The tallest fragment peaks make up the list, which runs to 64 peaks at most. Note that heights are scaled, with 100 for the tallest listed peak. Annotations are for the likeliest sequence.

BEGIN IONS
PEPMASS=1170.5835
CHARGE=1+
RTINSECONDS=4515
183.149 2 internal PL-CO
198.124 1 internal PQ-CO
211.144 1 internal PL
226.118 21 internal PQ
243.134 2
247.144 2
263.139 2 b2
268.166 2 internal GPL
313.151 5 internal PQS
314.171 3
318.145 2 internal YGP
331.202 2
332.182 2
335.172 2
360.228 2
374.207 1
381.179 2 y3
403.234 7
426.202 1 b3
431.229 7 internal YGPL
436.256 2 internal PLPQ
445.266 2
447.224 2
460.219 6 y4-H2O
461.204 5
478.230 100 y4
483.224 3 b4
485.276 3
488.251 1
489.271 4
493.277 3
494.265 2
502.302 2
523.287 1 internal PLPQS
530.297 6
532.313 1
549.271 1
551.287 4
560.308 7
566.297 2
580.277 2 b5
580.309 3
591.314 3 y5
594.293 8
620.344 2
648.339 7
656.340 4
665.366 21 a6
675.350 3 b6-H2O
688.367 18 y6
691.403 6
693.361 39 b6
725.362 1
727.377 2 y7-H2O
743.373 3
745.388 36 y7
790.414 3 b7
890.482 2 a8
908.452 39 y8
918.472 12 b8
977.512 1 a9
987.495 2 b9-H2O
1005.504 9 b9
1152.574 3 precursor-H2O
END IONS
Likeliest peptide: YVYGPLPQSF
Estimated confidence: 99%
Modifications: none
Mass error: +0.4 ppm
Intensity explained: 78%
Bond coverage: 8 of 9
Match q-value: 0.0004
Organism: Homo sapiens
Order not shown by the fragments: Y1-V2

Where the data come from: The study covers Homo sapiens and Human immunodeficiency virus 1. No protease digestion was performed before the peptides were measured. The experiment used Q Exactive HF as its mass spectrometer.